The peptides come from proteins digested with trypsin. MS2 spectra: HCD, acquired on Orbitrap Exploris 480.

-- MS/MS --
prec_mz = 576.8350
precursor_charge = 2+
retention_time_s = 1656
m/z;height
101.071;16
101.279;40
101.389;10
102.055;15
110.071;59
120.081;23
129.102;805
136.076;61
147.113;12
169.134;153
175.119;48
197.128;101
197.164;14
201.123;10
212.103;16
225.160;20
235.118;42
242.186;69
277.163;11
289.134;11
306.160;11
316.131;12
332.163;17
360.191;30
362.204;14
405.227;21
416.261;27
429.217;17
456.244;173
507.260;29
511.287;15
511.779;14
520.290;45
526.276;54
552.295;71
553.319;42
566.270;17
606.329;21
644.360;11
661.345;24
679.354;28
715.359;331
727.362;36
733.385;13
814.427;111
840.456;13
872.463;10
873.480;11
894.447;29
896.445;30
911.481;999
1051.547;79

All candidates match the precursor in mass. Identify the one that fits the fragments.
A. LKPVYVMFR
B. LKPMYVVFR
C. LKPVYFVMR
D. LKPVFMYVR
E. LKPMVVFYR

C, namely LKPVYFVMR. Matched b and y ions by option: 8 for A, 6 for B, 10 for C, 7 for D and 6 for E.

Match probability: 99%
Annotation: 120.081: imm F; 136.076: imm Y; 169.134: PV-CO internal; 175.119: y(1); 197.128: PV internal; 225.160: b(2)-NH3; 242.186: b(2); 289.134: y(2)-NH3; 306.160: y(2); 360.191: PVY internal; 405.227: y(3); 456.244: y(7)(2+); 507.260: PVYF internal; 511.779: y(8)-NH3(2+); 520.290: y(8)(2+); 552.295: y(4); 606.329: PVYFV internal; 715.359: y(5); 814.427: y(6); 894.447: y(7)-NH3; 911.481: y(7)